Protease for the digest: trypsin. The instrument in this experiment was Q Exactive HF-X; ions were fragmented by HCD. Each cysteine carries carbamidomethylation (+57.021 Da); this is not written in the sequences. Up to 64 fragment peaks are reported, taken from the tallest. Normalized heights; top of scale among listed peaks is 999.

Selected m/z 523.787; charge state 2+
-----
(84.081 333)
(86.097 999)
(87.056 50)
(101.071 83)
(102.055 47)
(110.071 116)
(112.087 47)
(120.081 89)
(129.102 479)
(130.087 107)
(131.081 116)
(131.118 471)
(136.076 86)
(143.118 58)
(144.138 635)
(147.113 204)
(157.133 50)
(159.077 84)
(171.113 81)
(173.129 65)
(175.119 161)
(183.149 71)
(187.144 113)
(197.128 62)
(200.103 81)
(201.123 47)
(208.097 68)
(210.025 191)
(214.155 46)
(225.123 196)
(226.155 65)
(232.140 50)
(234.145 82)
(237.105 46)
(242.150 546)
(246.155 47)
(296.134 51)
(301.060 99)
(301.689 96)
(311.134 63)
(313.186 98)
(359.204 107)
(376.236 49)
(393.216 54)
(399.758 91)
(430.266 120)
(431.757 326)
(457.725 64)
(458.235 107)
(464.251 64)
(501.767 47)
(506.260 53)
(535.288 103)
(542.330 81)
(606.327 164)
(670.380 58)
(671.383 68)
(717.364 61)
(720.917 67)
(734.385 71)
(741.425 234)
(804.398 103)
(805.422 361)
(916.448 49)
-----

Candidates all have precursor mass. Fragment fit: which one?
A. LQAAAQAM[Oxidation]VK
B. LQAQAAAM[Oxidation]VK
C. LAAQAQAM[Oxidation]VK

Answer: B, LQAQAAAM[Oxidation]VK.

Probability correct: 0.99
Peak labels: 84.081 = K-NH3 immonium | 86.097 = L/I immonium | 101.071 = Q immonium | 129.102 = y1-H2O | 130.087 = y1-NH3 | 147.113 = y1 | 214.155 = a2 | 225.123 = b2-NH3 | 242.150 = b2 | 313.186 = b3 | 393.216 = y3 | 464.251 = y4 | 535.288 = y5 | 542.330 = y6-CH4SO | 606.327 = y6 | 717.364 = y7-NH3 | 734.385 = y7 | 741.425 = y8-CH4SO | 805.422 = y8 | 916.448 = y9-NH3